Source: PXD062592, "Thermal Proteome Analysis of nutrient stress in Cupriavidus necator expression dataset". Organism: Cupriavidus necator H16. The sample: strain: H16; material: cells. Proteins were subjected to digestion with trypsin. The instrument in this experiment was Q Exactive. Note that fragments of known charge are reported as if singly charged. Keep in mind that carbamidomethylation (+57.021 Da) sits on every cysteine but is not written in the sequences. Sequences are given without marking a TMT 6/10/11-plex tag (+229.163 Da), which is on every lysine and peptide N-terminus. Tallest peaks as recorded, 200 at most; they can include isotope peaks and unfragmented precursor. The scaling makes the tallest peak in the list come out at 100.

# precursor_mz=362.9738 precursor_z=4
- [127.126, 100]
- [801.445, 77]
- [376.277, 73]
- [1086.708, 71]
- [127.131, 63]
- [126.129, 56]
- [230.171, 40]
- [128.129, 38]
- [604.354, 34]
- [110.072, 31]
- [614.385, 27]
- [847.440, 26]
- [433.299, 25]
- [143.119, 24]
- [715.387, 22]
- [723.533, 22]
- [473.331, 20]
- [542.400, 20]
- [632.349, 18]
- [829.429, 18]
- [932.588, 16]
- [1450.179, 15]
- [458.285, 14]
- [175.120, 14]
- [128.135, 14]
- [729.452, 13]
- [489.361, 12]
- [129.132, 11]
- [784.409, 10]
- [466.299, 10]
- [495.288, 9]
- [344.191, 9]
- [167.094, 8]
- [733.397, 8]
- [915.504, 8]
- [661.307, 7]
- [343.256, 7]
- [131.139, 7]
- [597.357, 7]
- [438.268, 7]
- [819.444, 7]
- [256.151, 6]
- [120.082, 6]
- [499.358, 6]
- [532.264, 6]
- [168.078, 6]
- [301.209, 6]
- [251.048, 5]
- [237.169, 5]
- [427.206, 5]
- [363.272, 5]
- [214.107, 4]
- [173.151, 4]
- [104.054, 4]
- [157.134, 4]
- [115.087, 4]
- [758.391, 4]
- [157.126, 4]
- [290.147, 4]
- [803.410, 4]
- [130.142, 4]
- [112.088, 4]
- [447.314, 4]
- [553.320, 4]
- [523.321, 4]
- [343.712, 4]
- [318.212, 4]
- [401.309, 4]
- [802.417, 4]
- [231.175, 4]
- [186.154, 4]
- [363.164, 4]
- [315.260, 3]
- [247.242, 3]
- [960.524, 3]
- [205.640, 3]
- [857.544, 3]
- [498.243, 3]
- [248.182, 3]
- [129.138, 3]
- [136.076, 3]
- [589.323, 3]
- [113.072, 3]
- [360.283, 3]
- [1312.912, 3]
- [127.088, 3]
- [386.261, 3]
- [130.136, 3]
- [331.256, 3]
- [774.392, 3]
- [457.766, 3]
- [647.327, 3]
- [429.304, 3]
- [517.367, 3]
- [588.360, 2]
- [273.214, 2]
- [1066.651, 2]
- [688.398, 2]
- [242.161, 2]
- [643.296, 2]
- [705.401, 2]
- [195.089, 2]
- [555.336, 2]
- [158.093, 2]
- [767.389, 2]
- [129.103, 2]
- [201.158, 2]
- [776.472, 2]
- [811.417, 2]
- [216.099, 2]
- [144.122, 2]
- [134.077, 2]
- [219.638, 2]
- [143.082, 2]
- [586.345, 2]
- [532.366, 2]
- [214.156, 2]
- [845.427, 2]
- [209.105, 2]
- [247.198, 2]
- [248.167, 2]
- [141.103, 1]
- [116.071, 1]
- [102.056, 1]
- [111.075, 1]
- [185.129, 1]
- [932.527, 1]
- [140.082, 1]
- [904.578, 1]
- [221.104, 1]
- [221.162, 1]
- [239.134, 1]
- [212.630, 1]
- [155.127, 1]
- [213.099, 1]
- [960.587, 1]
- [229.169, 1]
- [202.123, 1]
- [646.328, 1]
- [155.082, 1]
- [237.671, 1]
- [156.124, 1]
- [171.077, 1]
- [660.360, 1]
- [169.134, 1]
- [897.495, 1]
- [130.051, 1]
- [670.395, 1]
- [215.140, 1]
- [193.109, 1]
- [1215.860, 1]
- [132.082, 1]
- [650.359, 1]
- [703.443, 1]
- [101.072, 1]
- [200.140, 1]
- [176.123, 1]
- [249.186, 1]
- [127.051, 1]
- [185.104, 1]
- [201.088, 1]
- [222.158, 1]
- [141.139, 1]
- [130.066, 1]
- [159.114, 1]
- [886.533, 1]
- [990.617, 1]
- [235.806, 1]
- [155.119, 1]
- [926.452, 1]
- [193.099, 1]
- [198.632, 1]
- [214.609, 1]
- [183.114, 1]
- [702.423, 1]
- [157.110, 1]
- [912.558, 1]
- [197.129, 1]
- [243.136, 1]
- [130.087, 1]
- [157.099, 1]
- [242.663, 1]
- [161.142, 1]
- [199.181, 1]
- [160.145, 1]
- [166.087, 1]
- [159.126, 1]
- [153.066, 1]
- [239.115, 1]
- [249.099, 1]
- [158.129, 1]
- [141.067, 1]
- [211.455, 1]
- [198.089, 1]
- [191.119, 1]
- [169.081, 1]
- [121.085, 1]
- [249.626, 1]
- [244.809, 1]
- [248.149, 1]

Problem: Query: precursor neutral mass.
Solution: In daltons, 1447.866, from (m/z − 1.00728) × 4.

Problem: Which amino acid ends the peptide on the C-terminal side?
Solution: K, lysine.

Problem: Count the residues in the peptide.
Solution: 9 residues.

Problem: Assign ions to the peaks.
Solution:
y1: 376.277
y2: 489.361
b1: 301.209
b2: 438.268
b2++: 219.638
b3: 495.288
b3++: 248.149
b4: 632.349
b4+++: 211.455
b5: 733.397
b6: 847.440
b7: 960.524
b5-H2O: 715.387
b6-H2O: 829.429
a1: 273.214
a4: 604.354
a5: 705.401
a6: 819.444
a7: 932.527
Imm-H: 110.072
whole tag: 230.171
reporter: 126.129
reporter: 127.126
reporter: 127.131
reporter: 128.129
reporter: 128.135
reporter: 129.132
reporter: 129.138
reporter: 130.136
reporter: 130.142
reporter: 131.139
Imm-H iso1: 111.075
whole tag iso1: 231.175

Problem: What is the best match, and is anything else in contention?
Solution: AHGHTNLLK (99%)

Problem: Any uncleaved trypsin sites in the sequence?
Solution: Missed sites: 0.